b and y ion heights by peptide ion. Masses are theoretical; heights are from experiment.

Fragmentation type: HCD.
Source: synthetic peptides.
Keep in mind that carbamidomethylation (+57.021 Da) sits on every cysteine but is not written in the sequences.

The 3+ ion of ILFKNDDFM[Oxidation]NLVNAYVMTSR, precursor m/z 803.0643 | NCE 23
<pre>
175.119 | 17 (y1);
227.175 | 29 (b2);
262.151 | 5 (y2);
363.199 | 8 (y3);
374.244 | 3 (b3);
471.229 | 3 (y8²⁺);
494.239 | 20 (y4);
570.773 | 10 (b9²⁺);
593.308 | 24 (y5);
627.795 | 55 (b10²⁺);
684.337 | 79 (b11²⁺);
733.871 | 19 (b12²⁺);
756.371 | 37 (y6);
790.893 | 10 (b13²⁺);
826.411 | 25 (b14²⁺);
827.408 | 42 (y7);
907.943 | 7 (b15²⁺);
941.451 | 100 (y8);
957.477 | 4 (b16²⁺);
993.504 | 8 (b8);
1040.519 | 62 (y9);
1091.009 | 12 (y18²⁺);
1140.539 | 10 (b9);
1254.582 | 8 (b10);
1267.646 | 4 (y11);
1367.666 | 8 (b11)
</pre>

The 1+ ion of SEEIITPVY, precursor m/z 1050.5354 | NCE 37
<pre>
182.081 | 3 (y1);
217.082 | 76 (b2);
281.150 | 8 (y2);
346.124 | 100 (b3);
378.202 | 13 (y3);
459.209 | 13 (b4);
479.250 | 3 (y4)
</pre>

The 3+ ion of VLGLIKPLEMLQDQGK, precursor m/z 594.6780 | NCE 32
<pre>
147.113 | 15 (y1);
204.134 | 13 (y2);
213.160 | 43 (b2);
270.181 | 20 (b3);
332.193 | 16 (y3);
344.685 | 3 (y6²⁺);
383.265 | 3 (b4);
447.220 | 16 (y4);
575.278 | 22 (y5);
579.795 | 10 (y10²⁺);
643.842 | 28 (y11²⁺);
688.362 | 18 (y6);
700.384 | 6 (y12²⁺);
756.926 | 3 (y13²⁺);
785.437 | 61 (y14²⁺);
819.403 | 15 (y7);
841.979 | 18 (y15²⁺);
948.445 | 9 (y8);
963.624 | 8 (b9);
1061.530 | 5 (y9);
1094.664 | 4 (b10);
1158.582 | 100 (y10);
1286.677 | 9 (y11)
</pre>

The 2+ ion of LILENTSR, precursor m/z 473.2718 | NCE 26
<pre>
227.175 | 35 (b2);
340.259 | 3 (b3);
360.188 | 11 (y6²⁺);
363.199 | 2 (y3);
416.730 | 3 (y7²⁺);
477.242 | 12 (y4);
606.284 | 22 (y5);
719.368 | 100 (y6);
832.452 | 5 (y7)
</pre>

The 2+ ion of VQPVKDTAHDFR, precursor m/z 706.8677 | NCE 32
<pre>
175.119 | 4 (y1);
228.134 | 32 (b2);
322.187 | 55 (y2);
325.187 | 2 (b3);
437.214 | 4 (y3);
495.244 | 18 (y8²⁺);
544.778 | 5 (y9²⁺);
574.273 | 5 (y4);
593.304 | 100 (y10²⁺);
645.310 | 5 (y5);
667.377 | 2 (b6);
746.358 | 18 (y6);
861.385 | 23 (y7);
989.480 | 27 (y8);
1088.548 | 7 (y9);
1091.548 | 7 (b10);
1185.601 | 75 (y10)
</pre>

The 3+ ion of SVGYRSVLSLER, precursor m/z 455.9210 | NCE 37
<pre>
175.119 | 43 (y1);
187.108 | 11 (b2);
244.129 | 1 (b3);
304.162 | 5 (y2);
417.246 | 5 (y3);
480.285 | 3 (y8²⁺);
504.278 | 25 (y4);
561.817 | 4 (y9²⁺);
563.294 | 7 (b5);
590.328 | 100 (y10²⁺);
617.362 | 18 (y5);
639.862 | 4 (y11²⁺);
650.326 | 4 (b6);
716.430 | 6 (y6);
749.394 | 2 (b7);
803.462 | 19 (y7)
</pre>

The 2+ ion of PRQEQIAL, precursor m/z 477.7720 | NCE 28
<pre>
132.102 | 27 (y1);
203.139 | 38 (y2);
254.161 | 4 (b2);
256.135 | 2 (b4²⁺);
316.223 | 2 (y3);
320.164 | 81 (b5²⁺);
376.706 | 34 (b6²⁺);
382.220 | 3 (b3);
412.225 | 12 (b7²⁺);
511.262 | 9 (b4);
639.321 | 100 (b5);
752.405 | 58 (b6);
823.442 | 28 (b7)
</pre>

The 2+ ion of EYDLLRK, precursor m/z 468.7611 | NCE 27
<pre>
147.113 | 15 (y1);
265.195 | 30 (y4²⁺);
293.113 | 11 (b2);
303.214 | 29 (y2);
322.708 | 26 (y5²⁺);
404.240 | 44 (y6²⁺);
408.140 | 9 (b3);
416.298 | 59 (y3);
521.224 | 1 (b4);
529.382 | 49 (y4);
644.409 | 100 (y5);
790.409 | 12 (b6);
807.472 | 8 (y6)
</pre>

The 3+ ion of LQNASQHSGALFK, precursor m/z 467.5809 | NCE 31
<pre>
147.113 | 86 (y1);
242.150 | 46 (b2);
268.166 | 7 (y5²⁺);
294.181 | 46 (y2);
380.211 | 17 (y7²⁺);
407.265 | 7 (y3);
487.756 | 41 (y9²⁺);
523.275 | 34 (y10²⁺);
535.324 | 18 (y5);
580.296 | 100 (y11²⁺);
622.356 | 52 (y6);
644.326 | 23 (y12²⁺);
759.415 | 50 (y7);
866.411 | 10 (b8);
974.505 | 24 (y9)
</pre>